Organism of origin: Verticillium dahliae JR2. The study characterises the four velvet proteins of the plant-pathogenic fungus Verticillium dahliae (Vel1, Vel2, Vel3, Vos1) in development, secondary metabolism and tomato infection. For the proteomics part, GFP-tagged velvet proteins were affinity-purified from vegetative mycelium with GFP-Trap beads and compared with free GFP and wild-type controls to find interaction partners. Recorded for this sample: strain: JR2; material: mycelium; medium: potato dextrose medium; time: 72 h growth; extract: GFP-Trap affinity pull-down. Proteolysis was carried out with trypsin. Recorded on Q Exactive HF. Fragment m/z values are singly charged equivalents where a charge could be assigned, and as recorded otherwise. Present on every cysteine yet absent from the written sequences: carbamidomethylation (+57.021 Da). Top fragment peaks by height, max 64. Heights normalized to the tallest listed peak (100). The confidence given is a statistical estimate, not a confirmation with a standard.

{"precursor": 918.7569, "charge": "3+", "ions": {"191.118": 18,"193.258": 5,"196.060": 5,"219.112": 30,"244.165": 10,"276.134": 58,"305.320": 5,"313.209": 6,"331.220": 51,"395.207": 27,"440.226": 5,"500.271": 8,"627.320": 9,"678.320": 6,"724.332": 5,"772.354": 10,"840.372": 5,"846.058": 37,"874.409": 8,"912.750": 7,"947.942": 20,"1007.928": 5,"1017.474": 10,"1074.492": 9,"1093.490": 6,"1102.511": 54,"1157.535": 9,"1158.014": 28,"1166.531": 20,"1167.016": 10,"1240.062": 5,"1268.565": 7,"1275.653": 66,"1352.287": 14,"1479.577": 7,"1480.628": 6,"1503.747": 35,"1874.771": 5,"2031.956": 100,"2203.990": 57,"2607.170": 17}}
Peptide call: FAGFQGDHFEDLDFELQNPTDRR (firm, 99%)
Mods: none
Precursor mass error: +0.7 ppm
Cleavages seen: 12 of 22
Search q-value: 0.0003
Neutral mass: 2753.249 Da
Peak annotations: y16 = 2031.96; y10 = 1275.65; b3 = 276.13; y18 = 2203.99; y18++ = 1102.51; y2 = 331.22; y21+++ = 846.06; y12 = 1503.75; b2 = 219.11; y19-NH3++ = 1158.01; y19++ = 1166.53; y15++ = 947.94; a2 = 191.12; y22 = 2607.17; y19-H2O++ = 1157.54; y5-NH3 = 627.32; y8++ = 500.27; y14++ = 874.41; y21++ = 1268.57; precursor-H2O+++ = 912.75; y2-H2O = 313.21; y18-H2O++ = 1093.49; y20++ = 1240.06